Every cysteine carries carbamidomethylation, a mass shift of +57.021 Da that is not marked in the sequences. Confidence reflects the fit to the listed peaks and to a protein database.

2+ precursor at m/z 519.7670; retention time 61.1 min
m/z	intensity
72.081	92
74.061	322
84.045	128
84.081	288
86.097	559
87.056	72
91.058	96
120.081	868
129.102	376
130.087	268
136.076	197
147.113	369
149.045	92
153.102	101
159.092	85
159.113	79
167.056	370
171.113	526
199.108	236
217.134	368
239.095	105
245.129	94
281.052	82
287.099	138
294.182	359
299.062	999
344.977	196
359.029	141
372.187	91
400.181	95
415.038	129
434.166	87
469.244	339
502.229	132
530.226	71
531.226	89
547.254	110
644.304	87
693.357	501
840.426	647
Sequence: TPFGDNIFK
How sure: near certain, 99%
Elemental formula: C49H71N11O14; Theoretical neutral mass: 1037.5182 Da; Error: +1.2 ppm; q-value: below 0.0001; Source protein: Salivary lipocalin (DPMN_165829, A0A9D4IX11); Protein positions: 79-87; Taxon: Dreissena polymorpha; Precursor neutral mass: 1037.519 Da; Order taken from the database: G4-I7
Labelled peaks: y1 +K 147.113; y2 +F 294.182; y6 693.357; y7 +F 840.426; y8 2+ +P 469.244; b2 +TP 199.108; y1-H2O 129.102; y1-NH3 130.087; a1 74.061; a2 171.113; int. PF-CO 217.134; int. PF 245.129; int. GDN 287.099; int. GDNI 400.181; int. FGDN 434.166; int. PFGDNI 644.304; immonium K-NH3 84.081; immonium L/I 86.097; immonium N 87.056; immonium F 120.081

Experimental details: The sample derives from Dreissena polymorpha. enzyme=trypsin. The instrument used was Q Exactive.